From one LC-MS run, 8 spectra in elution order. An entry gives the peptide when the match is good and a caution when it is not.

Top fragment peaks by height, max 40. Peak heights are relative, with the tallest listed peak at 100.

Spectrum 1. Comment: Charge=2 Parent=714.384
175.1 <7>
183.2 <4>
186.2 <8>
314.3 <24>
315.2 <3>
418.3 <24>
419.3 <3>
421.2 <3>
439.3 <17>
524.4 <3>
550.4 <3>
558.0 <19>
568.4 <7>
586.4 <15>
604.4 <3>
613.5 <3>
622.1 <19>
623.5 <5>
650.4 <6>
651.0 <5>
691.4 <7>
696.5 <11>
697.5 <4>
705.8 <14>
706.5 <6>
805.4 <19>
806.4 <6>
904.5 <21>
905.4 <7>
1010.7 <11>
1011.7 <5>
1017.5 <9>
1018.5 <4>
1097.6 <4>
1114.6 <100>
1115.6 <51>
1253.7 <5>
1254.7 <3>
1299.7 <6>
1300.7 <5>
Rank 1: KGKPIVNSADAGDR [almost certain, 99%]
Chemical formula: C59H102N20O21
Calculated mass: 1426.7528 Da
Matched intensity: 86%
Backbone bonds with an ion: 10 of 13
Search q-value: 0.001
Measured neutral mass: 1426.753 Da
Peptide ends: one end was not made by the enzyme
Assigned peaks:
175.1 <7> y1
183.2 <4> ?
186.2 <8> b2
314.3 <24> b3
315.2 <3> ?
418.3 <24> y4
419.3 <3> y4 13C
421.2 <3> ?
439.3 <17> ?
524.4 <3> b5
550.4 <3> ?
558.0 <19> y11(2+)
568.4 <7> ?
586.4 <15> y6-18
604.4 <3> y6
613.5 <3> ?
622.1 <19> y12(2+)
623.5 <5> b6
650.4 <6> y13(2+)
651.0 <5> ?
691.4 <7> y7
696.5 <11> ?
697.5 <4> ?
705.8 <14> p-18(2+)
706.5 <6> ?
805.4 <19> y8
806.4 <6> y8 13C
904.5 <21> y9
905.4 <7> y9 13C
1010.7 <11> b10
1011.7 <5> b10 13C
1017.5 <9> y10
1018.5 <4> y10 13C
1097.6 <4> y11-17
1114.6 <100> y11
1115.6 <51> y11 13C
1253.7 <5> b13
1254.7 <3> b13 13C
1299.7 <6> y13
1300.7 <5> y13 13C

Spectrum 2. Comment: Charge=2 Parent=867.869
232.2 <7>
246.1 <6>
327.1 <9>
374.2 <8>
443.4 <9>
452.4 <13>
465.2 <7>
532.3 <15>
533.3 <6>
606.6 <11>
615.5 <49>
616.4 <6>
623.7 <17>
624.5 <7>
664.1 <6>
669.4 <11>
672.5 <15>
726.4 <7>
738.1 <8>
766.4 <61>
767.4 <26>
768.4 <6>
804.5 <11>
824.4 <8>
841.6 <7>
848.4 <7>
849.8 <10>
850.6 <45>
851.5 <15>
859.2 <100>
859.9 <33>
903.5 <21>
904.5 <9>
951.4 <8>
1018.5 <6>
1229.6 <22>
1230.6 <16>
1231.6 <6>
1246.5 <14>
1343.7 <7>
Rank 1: GSVM[+15.9949]NPNDHPHGGGEGR at M+1 [less likely, 35%]; GSVM[+15.9949]NPN[+0.9840]DHPHGGGEGR [less likely, 25%]; GSVM[+15.9949]N[+0.9840]PNDHPHGGGEGR [less likely, 20%]
Measured neutral mass: 1733.723 Da (M+1 peak)
Assigned peaks for the first candidate:
232.2 <7> y2
246.1 <6> ?
327.1 <9> ?
374.2 <8> b4-17
443.4 <9> y9-18(2+)
452.4 <13> y9(2+)
465.2 <7> ?
532.3 <15> y6
533.3 <6> y6 13C
606.6 <11> y12-18(2+)
615.5 <49> y12(2+)
616.4 <6> ?
623.7 <17> ?
624.5 <7> ?
664.1 <6> ?
669.4 <11> y7
672.5 <15> y13(2+)
726.4 <7> ?
738.1 <8> ?
766.4 <61> y8
767.4 <26> y8 13C
768.4 <6> ?
804.5 <11> ?
824.4 <8> ?
841.6 <7> ?
848.4 <7> ?
849.8 <10> ?
850.6 <45> ?
851.5 <15> ?
859.2 <100> ?
859.9 <33> ?
903.5 <21> y9
904.5 <9> y9 13C
951.4 <8> b9-17
1018.5 <6> y10
1229.6 <22> y12
1230.6 <16> y12 13C
1231.6 <6> ?
1246.5 <14> ?
1343.7 <7> y13

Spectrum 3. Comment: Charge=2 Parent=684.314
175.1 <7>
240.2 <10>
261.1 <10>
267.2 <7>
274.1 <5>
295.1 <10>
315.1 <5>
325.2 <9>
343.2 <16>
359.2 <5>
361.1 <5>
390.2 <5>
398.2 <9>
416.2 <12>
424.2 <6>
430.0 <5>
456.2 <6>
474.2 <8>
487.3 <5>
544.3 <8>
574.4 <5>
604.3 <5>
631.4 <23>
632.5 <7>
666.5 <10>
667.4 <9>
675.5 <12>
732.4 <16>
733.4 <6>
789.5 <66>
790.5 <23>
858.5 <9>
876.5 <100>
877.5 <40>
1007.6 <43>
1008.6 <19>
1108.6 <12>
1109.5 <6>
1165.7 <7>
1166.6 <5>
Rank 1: SN[+0.9840]GTMSGTSGQALR [highly likely, 95%]
Chemical formula: C52H90N18O23S
Calculated mass: 1366.6147 Da
Matched intensity: 78%
Backbone bonds with an ion: 10 of 13
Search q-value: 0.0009
Measured neutral mass: 1366.613 Da
Assigned peaks:
175.1 <7> ?
240.2 <10> ?
261.1 <10> ?
267.2 <7> ?
274.1 <5> ?
295.1 <10> ?
315.1 <5> ?
325.2 <9> ?
343.2 <16> b4-18
359.2 <5> y3
361.1 <5> b4
390.2 <5> ?
398.2 <9> ?
416.2 <12> ?
424.2 <6> ?
430.0 <5> ?
456.2 <6> ?
474.2 <8> b5-18
487.3 <5> y4
544.3 <8> y5
574.4 <5> y12-18(2+)
604.3 <5> ?
631.4 <23> y6
632.5 <7> y6 13C
666.5 <10> ?
667.4 <9> ?
675.5 <12> p-18(2+)
732.4 <16> y7
733.4 <6> y7 13C
789.5 <66> y8
790.5 <23> y8 13C
858.5 <9> y9-18
876.5 <100> y9
877.5 <40> y9 13C
1007.6 <43> y10
1008.6 <19> y10 13C
1108.6 <12> y11
1109.5 <6> y11 13C
1165.7 <7> y12
1166.6 <5> y12 13C

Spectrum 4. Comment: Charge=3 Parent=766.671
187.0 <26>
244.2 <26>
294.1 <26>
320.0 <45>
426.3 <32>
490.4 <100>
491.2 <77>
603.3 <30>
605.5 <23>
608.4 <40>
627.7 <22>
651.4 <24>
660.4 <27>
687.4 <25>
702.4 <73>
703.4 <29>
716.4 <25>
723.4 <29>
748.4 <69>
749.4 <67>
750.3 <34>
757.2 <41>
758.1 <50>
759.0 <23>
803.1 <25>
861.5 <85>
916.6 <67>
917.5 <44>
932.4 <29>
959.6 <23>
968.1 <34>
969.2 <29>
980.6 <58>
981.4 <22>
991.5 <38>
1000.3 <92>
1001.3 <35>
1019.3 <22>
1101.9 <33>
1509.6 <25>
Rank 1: DAISESDRNNQSPYDDPVM[+15.9949]K at M+1 [highly likely, 85%]
Chemical formula: C93H145N27O39S
Calculated mass: 2295.9914 Da
Matched intensity: 18%
Backbone bonds with an ion: 6 of 19
Measured neutral mass: 2296.991 Da (M+1 peak)
Assigned peaks:
187.0 <26> b2
244.2 <26> ?
294.1 <26> y2
320.0 <45> ?
426.3 <32> ?
490.4 <100> y4
491.2 <77> ?
603.3 <30> b6
605.5 <23> y5
608.4 <40> ?
627.7 <22> ?
651.4 <24> ?
660.4 <27> ?
687.4 <25> ?
702.4 <73> ?
703.4 <29> ?
716.4 <25> ?
723.4 <29> ?
748.4 <69> ?
749.4 <67> ?
750.3 <34> ?
757.2 <41> ?
758.1 <50> ?
759.0 <23> ?
803.1 <25> ?
861.5 <85> ?
916.6 <67> ?
917.5 <44> ?
932.4 <29> ?
959.6 <23> ?
968.1 <34> ?
969.2 <29> ?
980.6 <58> y8
981.4 <22> y8 13C
991.5 <38> ?
1000.3 <92> ?
1001.3 <35> ?
1019.3 <22> ?
1101.9 <33> ?
1509.6 <25> ?

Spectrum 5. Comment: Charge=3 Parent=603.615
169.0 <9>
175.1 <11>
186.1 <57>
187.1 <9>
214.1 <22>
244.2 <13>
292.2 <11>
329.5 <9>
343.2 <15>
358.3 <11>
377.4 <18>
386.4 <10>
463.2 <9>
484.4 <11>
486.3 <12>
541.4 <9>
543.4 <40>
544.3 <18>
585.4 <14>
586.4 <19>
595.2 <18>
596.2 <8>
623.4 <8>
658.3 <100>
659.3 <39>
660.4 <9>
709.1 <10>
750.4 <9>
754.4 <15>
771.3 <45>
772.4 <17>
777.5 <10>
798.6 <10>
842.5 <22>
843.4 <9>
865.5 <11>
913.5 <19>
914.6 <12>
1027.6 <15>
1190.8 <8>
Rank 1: NVYQNYNAAIN[+0.9840]GSSHR [highly likely, 95%]
Chemical formula: C76H113N25O27
Calculated mass: 1807.8238 Da
Matched intensity: 73%
Backbone bonds with an ion: 11 of 15
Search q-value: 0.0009
Measured neutral mass: 1807.823 Da
Assigned peaks:
169.0 <9> ?
175.1 <11> y1
186.1 <57> a2
187.1 <9> ?
214.1 <22> b2
244.2 <13> ?
292.2 <11> ?
329.5 <9> ?
343.2 <15> y10(3+)
358.3 <11> ?
377.4 <18> b3
386.4 <10> y7(2+)
463.2 <9> ?
484.4 <11> b8(2+)
486.3 <12> y4
541.4 <9> ?
543.4 <40> y5
544.3 <18> y5 13C
585.4 <14> ?
586.4 <19> ?
595.2 <18> ?
596.2 <8> ?
623.4 <8> ?
658.3 <100> y6
659.3 <39> y6 13C
660.4 <9> ?
709.1 <10> ?
750.4 <9> ?
754.4 <15> y7-17 or a6
771.3 <45> y7
772.4 <17> y7 13C
777.5 <10> ?
798.6 <10> y14(2+)
842.5 <22> y8
843.4 <9> y8 13C
865.5 <11> ?
913.5 <19> y9
914.6 <12> y9 13C
1027.6 <15> y10
1190.8 <8> y11

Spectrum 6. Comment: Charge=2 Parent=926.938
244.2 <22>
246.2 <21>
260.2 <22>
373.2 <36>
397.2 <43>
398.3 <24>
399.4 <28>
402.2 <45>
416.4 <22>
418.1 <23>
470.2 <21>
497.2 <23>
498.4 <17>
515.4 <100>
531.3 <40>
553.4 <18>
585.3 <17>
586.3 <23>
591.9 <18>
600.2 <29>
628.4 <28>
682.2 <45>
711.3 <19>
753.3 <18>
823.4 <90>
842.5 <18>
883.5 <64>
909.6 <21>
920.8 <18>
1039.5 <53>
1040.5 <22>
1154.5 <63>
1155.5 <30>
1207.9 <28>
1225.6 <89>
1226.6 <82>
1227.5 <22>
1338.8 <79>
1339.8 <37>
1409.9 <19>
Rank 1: LSGDAALADTN[+0.9840]GNVQSYR [highly likely, 85%]
Chemical formula: C76H121N23O31
Calculated mass: 1851.8599 Da
Matched intensity: 55%
Backbone bonds with an ion: 8 of 17
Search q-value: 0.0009
Measured neutral mass: 1851.861 Da
Assigned peaks:
244.2 <22> ?
246.2 <21> ?
260.2 <22> ?
373.2 <36> b4
397.2 <43> ?
398.3 <24> ?
399.4 <28> ?
402.2 <45> ?
416.4 <22> a5
418.1 <23> ?
470.2 <21> ?
497.2 <23> b6-18
498.4 <17> ?
515.4 <100> b6
531.3 <40> ?
553.4 <18> y4
585.3 <17> ?
586.3 <23> ?
591.9 <18> ?
600.2 <29> ?
628.4 <28> b7
682.2 <45> ?
711.3 <19> ?
753.3 <18> ?
823.4 <90> y7
842.5 <18> ?
883.5 <64> ?
909.6 <21> ?
920.8 <18> ?
1039.5 <53> y9
1040.5 <22> y9 13C
1154.5 <63> y10
1155.5 <30> y10 13C
1207.9 <28> ?
1225.6 <89> y11
1226.6 <82> y11 13C
1227.5 <22> ?
1338.8 <79> y12
1339.8 <37> y12 13C
1409.9 <19> y13

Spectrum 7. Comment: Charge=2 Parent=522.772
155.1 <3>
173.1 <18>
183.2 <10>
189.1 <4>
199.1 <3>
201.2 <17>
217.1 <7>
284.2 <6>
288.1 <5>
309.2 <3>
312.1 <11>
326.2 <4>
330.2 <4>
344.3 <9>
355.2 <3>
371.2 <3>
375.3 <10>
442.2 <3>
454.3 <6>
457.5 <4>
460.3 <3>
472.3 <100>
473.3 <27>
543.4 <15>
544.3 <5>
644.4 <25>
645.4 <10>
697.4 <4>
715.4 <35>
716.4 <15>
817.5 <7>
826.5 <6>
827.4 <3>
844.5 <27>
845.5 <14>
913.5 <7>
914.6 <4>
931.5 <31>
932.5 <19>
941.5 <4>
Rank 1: LSEATAPPMK [almost certain, 99%]
Chemical formula: C45H77N11O15S
Calculated mass: 1043.5321 Da
Matched intensity: 85%
Backbone bonds with an ion: 7 of 9
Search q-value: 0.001
Measured neutral mass: 1043.529 Da
Peptide ends: one end was not made by the enzyme
Assigned peaks:
155.1 <3> ?
173.1 <18> a2
183.2 <10> b2-18
189.1 <4> ?
199.1 <3> ?
201.2 <17> b2
217.1 <7> ?
284.2 <6> ?
288.1 <5> ?
309.2 <3> ?
312.1 <11> b3-18
326.2 <4> ?
330.2 <4> b3
344.3 <9> ?
355.2 <3> ?
371.2 <3> ?
375.3 <10> y3
442.2 <3> ?
454.3 <6> y4-18
457.5 <4> ?
460.3 <3> ?
472.3 <100> y4
473.3 <27> y4 13C
543.4 <15> y5
544.3 <5> y5 13C
644.4 <25> y6
645.4 <10> y6 13C
697.4 <4> y7-18
715.4 <35> y7
716.4 <15> y7 13C
817.5 <7> ?
826.5 <6> y8-18
827.4 <3> ?
844.5 <27> y8
845.5 <14> y8 13C
913.5 <7> y9-18
914.6 <4> ?
931.5 <31> y9
932.5 <19> y9 13C
941.5 <4> ?

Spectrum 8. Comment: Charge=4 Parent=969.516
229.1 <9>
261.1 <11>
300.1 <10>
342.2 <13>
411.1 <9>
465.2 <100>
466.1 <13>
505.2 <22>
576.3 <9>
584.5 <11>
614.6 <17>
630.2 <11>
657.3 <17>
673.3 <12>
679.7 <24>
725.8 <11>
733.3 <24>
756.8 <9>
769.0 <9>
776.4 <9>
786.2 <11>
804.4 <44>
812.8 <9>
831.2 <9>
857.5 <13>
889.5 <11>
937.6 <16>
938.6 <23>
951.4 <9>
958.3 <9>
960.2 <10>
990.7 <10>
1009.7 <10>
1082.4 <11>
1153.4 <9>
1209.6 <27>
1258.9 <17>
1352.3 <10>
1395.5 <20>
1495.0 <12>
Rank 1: VSVGDVSTAAQASNAVLAAAIANKGDEKNIAPGLQFFTK at M+1 [about even, 50%]
Measured neutral mass: 3874.035 Da (M+1 peak)
Assigned peaks:
229.1 <9> ?
261.1 <11> ?
300.1 <10> ?
342.2 <13> ?
411.1 <9> ?
465.2 <100> ?
466.1 <13> ?
505.2 <22> ?
576.3 <9> ?
584.5 <11> ?
614.6 <17> ?
630.2 <11> ?
657.3 <17> ?
673.3 <12> ?
679.7 <24> ?
725.8 <11> ?
733.3 <24> ?
756.8 <9> ?
769.0 <9> y22(3+)
776.4 <9> ?
786.2 <11> ?
804.4 <44> y14(2+)
812.8 <9> ?
831.2 <9> ?
857.5 <13> ?
889.5 <11> ?
937.6 <16> y8
938.6 <23> ?
951.4 <9> ?
958.3 <9> ?
960.2 <10> ?
990.7 <10> y9-18 or y29-18(3+)
1009.7 <10> ?
1082.4 <11> ?
1153.4 <9> ?
1209.6 <27> y23(2+) or b37(3+)
1258.9 <17> y24(2+)
1352.3 <10> ?
1395.5 <20> ?
1495.0 <12> ?

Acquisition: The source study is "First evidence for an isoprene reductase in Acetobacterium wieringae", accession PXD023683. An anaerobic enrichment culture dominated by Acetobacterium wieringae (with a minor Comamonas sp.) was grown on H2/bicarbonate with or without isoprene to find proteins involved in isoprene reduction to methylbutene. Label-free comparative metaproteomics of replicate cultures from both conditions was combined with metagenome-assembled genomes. The sample: organism: enrichment culture (Acetobacterium wieringae and Comamonas sp.); material: cells; medium: H2/bicarbonate minimal medium; treatment: isoprene; time: 10 days. Proteins were subjected to digestion with trypsin. Instrument = Orbitrap Fusion Lumos; fragmentation = HCD. The fragment scans are low resolution (about ±0.5 m/z).